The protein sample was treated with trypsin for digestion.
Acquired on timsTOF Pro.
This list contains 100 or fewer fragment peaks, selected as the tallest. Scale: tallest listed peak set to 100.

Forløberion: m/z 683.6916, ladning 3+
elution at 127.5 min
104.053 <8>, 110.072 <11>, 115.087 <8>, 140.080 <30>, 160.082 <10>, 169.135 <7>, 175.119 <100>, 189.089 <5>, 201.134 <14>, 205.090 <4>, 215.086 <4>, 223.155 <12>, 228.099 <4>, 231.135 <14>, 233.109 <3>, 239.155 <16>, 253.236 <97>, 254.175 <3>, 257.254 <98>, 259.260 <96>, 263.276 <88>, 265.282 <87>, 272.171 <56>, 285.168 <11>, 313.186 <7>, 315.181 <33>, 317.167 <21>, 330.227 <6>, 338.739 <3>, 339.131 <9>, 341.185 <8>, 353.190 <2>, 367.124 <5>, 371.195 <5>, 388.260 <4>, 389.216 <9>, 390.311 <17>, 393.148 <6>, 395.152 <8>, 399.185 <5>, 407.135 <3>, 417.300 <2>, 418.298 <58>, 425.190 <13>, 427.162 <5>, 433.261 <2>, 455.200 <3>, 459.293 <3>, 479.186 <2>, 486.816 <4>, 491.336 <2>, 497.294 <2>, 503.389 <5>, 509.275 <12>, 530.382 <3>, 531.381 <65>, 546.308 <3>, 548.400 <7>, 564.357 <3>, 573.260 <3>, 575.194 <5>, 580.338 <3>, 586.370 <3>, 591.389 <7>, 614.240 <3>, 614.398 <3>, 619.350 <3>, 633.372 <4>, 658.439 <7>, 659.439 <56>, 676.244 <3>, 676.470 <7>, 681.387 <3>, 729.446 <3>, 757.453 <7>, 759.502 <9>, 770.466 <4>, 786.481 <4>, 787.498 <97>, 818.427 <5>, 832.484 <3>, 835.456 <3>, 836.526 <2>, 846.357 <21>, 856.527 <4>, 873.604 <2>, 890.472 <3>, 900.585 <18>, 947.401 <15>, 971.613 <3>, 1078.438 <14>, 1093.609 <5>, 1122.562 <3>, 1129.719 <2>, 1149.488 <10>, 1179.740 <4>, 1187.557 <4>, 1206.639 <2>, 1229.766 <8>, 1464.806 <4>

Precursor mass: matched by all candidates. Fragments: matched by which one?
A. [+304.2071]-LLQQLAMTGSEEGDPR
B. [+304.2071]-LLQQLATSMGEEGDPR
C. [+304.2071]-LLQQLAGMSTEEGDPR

Chosen: A ([+304.2071]-LLQQLAMTGSEEGDPR). Tally of matched b and y ions: 13 for A, 11 for B and 11 for C.

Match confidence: 0.99
Annotated peaks:
m/z 175.119: y(1)
m/z 272.171: y(2)
m/z 573.260: y(5)
m/z 846.357: y(8)
m/z 947.401: y(9)
m/z 1078.438: y(10)
m/z 1149.488: y(11)
m/z 418.298: b(1)
m/z 531.381: b(2)
m/z 659.439: b(3)
m/z 787.498: b(4)
m/z 900.585: b(5)
m/z 971.613: b(6)
m/z 770.466: b(4)-NH3
m/z 503.389: a(2)
m/z 759.502: a(4)
m/z 313.186: internal QLA
m/z 104.053: immonium M